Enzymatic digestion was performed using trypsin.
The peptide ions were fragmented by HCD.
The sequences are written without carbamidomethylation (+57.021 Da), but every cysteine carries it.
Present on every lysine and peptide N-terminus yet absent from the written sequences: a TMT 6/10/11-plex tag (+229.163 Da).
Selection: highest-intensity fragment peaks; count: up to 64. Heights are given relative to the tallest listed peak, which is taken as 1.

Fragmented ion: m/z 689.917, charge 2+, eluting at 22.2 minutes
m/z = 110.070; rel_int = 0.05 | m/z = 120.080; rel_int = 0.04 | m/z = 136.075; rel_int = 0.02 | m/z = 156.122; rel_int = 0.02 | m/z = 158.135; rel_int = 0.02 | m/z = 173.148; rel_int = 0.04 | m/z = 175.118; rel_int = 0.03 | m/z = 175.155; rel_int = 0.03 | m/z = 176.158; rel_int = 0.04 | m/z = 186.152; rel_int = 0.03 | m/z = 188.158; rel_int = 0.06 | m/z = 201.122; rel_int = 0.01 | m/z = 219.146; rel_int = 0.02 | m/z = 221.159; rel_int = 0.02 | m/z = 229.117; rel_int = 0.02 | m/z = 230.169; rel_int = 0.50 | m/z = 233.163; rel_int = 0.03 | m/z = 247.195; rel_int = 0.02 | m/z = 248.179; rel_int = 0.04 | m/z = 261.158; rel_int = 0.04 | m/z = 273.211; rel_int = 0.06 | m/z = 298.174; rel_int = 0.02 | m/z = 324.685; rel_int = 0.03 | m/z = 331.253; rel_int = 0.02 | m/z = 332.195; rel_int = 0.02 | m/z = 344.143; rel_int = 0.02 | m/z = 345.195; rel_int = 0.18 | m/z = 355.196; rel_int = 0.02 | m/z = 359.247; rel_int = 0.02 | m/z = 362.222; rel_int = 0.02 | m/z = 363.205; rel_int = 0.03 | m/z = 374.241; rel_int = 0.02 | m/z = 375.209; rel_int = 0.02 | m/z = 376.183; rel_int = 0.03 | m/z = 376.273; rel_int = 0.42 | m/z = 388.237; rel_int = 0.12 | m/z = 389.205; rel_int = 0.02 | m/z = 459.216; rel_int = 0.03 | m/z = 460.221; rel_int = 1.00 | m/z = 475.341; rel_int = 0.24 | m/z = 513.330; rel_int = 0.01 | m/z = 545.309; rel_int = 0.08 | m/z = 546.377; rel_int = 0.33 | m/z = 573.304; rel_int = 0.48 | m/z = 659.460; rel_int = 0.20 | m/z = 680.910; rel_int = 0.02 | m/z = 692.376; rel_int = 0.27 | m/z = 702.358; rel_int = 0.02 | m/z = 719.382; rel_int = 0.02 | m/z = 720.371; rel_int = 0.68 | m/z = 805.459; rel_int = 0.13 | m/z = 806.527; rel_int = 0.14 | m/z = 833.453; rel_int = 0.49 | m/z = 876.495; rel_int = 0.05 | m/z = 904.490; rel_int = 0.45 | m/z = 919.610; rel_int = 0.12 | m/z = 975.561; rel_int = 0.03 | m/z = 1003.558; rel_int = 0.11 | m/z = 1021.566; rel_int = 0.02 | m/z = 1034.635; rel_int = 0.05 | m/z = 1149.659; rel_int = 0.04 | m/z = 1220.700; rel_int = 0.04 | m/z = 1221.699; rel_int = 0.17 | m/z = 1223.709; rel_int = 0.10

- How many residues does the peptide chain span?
  Residue count: 8.

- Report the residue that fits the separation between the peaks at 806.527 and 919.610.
  The residue mass of leucine or isoleucine (L/I) is 113.084, which matches the gap of 113.083.

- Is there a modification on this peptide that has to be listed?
  No, none.

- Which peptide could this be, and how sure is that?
  DDLFLAVK
Confidence: confident, 99%
Competing matches: none close

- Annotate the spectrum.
  376.273 → y1
475.341 → y2
546.377 → y3
659.460 → y4
806.527 → y5
919.610 → y6
1034.635 → y7
345.195 → b1
460.221 → b2
573.304 → b3
720.371 → b4
833.453 → b5
904.490 → b6
1003.558 → b7
359.247 → y1-NH3
702.358 → b4-H2O
545.309 → a3
692.376 → a4
805.459 → a5
876.495 → a6
975.561 → a7
680.910 → prec-H2O^2
201.122 → internal-DL-CO
229.117 → internal-DL
233.163 → internal-LF-CO
261.158 → internal-LF
332.195 → internal-FLA
374.241 → internal-LFL
376.183 → internal-DLF
120.080 → imm(F)
230.169 → cleaved tag

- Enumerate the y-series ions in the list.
  y1, y2, y3, y4, y5, y6 and y7.

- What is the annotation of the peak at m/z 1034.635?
  The ion y7 accounts for m/z 1034.635: the last 7 residues (DLFLAVK), charge 1+.